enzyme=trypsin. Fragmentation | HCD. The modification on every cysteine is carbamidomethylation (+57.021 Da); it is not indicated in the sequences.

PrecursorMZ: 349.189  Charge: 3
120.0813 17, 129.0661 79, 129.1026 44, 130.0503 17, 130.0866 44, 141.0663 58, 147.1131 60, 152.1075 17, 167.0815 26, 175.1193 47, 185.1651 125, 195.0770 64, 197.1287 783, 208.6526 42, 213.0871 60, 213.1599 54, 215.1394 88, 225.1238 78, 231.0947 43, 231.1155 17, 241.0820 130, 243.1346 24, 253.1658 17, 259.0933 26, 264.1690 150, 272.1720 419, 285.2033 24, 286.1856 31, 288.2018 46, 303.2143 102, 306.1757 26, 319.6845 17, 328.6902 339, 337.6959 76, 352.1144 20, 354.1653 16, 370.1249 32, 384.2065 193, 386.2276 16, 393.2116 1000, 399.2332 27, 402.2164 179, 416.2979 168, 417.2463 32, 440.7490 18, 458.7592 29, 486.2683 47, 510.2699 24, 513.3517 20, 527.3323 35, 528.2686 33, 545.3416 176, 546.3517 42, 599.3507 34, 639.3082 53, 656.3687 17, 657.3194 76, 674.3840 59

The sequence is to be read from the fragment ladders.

The precursor has m/z 349.189 and charge 3+, which gives a neutral mass of 1044.545 Da.

The y series goes from the C-terminus, and its starting value is water plus a proton (19.018):
y1 147.1131: +128.0953 = K
y2 303.2143: +156.1012 = R
y3 416.2979: +113.0836 = L/I
y4 545.3416: +129.0437 = E
y5 674.3840: +129.0424 = E
MH+ exceeds the last y ion by 371.17, corresponding to an unread stretch

Reading, N- to C-terminus: [371.17]EELRK (unresolved stretches are given as masses). Mass does not tell L from I, so L stands for either.

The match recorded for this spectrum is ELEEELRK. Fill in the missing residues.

371.17 = ELE (calculated 371.169)
Peptide mass: 1044.545 Da (calculated).

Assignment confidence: high
Labelled peaks:
147.1131 y1
303.2143 y2
416.2979 y3
208.6526 y3(2+)
545.3416 y4
674.3840 y5
337.6959 y5(2+)
402.2164 y6(2+)
458.7592 y7(2+)
306.1757 y7(3+)
243.1346 b2
129.1026 y1-H2O
130.0866 y1-NH3
285.2033 y2-H2O
286.1856 y2-NH3
527.3323 y4-H2O
264.1690 y4-H2O(2+)
656.3687 y5-H2O
328.6902 y5-H2O(2+)
393.2116 y6-H2O(2+)
225.1238 b2-H2O
354.1653 b3-H2O
215.1394 a2
241.0820 EE-H2O internal
259.0933 EE internal
399.2332 ELR internal